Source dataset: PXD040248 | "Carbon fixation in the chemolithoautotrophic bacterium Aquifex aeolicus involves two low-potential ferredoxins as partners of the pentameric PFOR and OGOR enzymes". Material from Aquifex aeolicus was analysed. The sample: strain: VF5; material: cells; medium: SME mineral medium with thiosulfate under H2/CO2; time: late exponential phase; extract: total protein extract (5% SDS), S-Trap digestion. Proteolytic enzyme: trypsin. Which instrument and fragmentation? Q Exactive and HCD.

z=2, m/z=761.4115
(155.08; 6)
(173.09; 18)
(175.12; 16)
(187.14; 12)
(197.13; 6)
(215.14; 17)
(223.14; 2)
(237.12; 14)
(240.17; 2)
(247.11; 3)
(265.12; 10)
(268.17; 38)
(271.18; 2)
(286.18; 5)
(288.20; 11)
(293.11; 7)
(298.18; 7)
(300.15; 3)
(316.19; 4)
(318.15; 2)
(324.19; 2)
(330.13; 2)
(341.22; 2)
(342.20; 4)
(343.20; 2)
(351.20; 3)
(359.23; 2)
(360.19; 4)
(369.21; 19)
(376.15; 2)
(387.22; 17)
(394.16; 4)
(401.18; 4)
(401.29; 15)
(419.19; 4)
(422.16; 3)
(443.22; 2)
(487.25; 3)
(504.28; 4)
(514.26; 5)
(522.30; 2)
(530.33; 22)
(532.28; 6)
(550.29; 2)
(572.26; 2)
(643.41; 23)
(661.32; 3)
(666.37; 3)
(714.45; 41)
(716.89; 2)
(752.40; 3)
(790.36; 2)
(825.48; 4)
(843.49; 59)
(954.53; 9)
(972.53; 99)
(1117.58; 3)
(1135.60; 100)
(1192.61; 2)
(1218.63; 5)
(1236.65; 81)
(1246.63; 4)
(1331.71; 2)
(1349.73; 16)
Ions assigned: [(175.12, "y1 +R"), (288.20, "y2 +L"), (401.29, "y3 +I"), (530.33, "y4 +E"), (643.41, "y5 +L"), (714.45, "y6 +A"), (843.49, "y7 +E"), (972.53, "y8 +E"), (1135.60, "y9 +Y"), (1236.65, "y10 +T"), (1349.73, "y11 +L"), (173.09, "b2 +AT"), (286.18, "b3 +L"), (387.22, "b4 +T"), (550.29, "b5 +Y"), (271.18, "y2-17"), (825.48, "y7-18"), (954.53, "y8-18"), (1117.58, "y9-18"), (1218.63, "y10-18"), (1331.71, "y11-18"), (666.37, "y11-18^2"), (716.89, "y12-18^2"), (155.08, "b2-18"), (268.17, "b3-18"), (369.21, "b4-18"), (532.28, "b5-18"), (661.32, "b6-18"), (790.36, "b7-18"), (359.23, "a4"), (752.40, "parent-18^2"), (187.14, "internal-TL-28"), (197.13, "internal-TL-18"), (215.14, "internal-TL"), (237.12, "internal-TY-28"), (247.11, "internal-TY-18"), (265.12, "internal-TY"), (293.11, "internal-YE"), (298.18, "internal-TLT-18"), (316.19, "internal-TLT"), (376.15, "internal-TYE-18"), (394.16, "internal-TYE"), (422.16, "internal-YEE")]
Ranked matches:
1) ATLTYEEALEILR [near certain, 99%]
Modifications: none; Formula: C68H112N16O23; Matched intensity: 92%; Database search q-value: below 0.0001